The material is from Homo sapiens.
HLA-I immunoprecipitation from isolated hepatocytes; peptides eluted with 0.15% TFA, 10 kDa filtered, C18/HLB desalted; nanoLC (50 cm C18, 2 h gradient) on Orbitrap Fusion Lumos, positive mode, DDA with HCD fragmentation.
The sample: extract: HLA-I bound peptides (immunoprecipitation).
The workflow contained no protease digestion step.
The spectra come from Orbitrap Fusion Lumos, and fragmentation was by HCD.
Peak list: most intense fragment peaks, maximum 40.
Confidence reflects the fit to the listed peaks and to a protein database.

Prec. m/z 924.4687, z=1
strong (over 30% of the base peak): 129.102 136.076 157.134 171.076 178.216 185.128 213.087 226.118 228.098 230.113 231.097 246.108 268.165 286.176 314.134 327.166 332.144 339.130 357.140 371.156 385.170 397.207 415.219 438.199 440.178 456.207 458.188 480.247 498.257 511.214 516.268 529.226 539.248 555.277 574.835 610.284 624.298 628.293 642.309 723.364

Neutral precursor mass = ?
Evaluating 1 × (m/z − 1.00728) gives 923.461 Da.

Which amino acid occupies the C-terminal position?
Residue: phenylalanine (F).

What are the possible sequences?
ALTETGSVF
Confidence in the match: 99%

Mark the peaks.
{"157.13": "a2", "185.13": "b2", "228.10": "int TGS-18", "246.11": "int TGS", "286.18": "b3", "314.13": "int TET-18", "332.14": "int TET", "397.21": "b4-18", "415.22": "b4", "498.26": "b5-18", "516.27": "b5", "555.28": "b6-18", "642.31": "b7-18"}

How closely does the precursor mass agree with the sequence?
The m/z calculates to 924.4673, so the error is +1.5 ppm.

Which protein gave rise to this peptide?
Protein RCC2 (RCC2, Q9P258), residues 216 to 224.

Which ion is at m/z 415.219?
The peak at m/z 415.219 is b4: the first 4 residues (ALTE), charge 1+.

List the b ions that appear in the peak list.
b2, b3, b4 and b5.